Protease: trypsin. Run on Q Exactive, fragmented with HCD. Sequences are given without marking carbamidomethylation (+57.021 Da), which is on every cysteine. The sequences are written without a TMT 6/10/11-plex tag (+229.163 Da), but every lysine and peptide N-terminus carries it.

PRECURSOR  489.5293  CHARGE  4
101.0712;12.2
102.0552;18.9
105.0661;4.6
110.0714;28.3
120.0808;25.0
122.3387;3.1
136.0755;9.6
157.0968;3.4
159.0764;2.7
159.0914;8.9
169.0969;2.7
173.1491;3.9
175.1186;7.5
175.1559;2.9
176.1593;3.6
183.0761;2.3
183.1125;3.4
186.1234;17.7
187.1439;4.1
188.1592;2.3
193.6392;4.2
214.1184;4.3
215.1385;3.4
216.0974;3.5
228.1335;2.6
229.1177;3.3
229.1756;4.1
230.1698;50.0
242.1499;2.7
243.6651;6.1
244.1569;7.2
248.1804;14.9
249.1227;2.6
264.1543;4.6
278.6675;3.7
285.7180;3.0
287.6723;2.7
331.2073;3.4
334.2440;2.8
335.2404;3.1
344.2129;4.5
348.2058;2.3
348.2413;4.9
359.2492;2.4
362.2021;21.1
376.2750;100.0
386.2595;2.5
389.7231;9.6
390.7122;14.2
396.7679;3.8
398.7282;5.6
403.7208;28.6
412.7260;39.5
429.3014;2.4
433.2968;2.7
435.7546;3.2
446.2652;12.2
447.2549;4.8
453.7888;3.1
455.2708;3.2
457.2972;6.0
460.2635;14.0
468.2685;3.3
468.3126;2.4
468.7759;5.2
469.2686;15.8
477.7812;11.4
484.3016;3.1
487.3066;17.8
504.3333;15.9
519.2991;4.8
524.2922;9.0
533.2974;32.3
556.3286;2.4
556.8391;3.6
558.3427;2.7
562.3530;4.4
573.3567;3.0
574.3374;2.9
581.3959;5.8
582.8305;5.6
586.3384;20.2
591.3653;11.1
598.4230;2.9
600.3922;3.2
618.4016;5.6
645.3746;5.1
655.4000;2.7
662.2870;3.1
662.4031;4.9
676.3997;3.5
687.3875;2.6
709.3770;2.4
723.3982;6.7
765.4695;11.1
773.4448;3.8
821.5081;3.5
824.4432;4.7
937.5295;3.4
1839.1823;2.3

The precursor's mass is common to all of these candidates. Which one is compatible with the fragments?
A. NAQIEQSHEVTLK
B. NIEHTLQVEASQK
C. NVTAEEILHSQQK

Answer: B (NIEHTLQVEASQK). A count of matched b and y ions gives 3 for A, 15 for B and 3 for C.

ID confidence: 0.99
Fragment assignments: 101.0712 [immonium Q] | 102.0552 [immonium E] | 110.0714 [immonium H] | 159.0764 [AS internal] | 187.1439 [TL-CO internal] | 215.1385 [TL internal] | 216.0974 [SQ internal] | 228.1335 [QV internal] | 229.1177 [VE internal] | 230.1698 [whole tag] | 242.1499 [LQ internal] | 244.1569 [y(2)-NH3^2+] | 287.6723 [y(3)-NH3^2+] | 344.2129 [b(1)] | 359.2492 [y(1)-NH3] | 362.2021 [b(4)^2+] | 376.2750 [y(1)] | 403.7208 [b(5)-H2O^2+] | 412.7260 [b(5)^2+] | 429.3014 [a(2)] | 457.2972 [b(2)] | 460.2635 [b(6)-H2O^2+] | 469.2686 [b(6)^2+] | 487.3066 [y(2)-NH3] | 504.3333 [y(2)] | 524.2922 [b(7)-H2O^2+] | 533.2974 [b(7)^2+] | 558.3427 [a(3)] | 573.3567 [y(3)-H2O] | 574.3374 [y(3)-NH3] | 582.8305 [b(8)^2+] | 586.3384 [b(3)] | 591.3653 [y(3)] | 645.3746 [y(4)-NH3] | 662.4031 [y(4)] | 723.3982 [b(4)] | 824.4432 [b(5)] | 937.5295 [b(6)]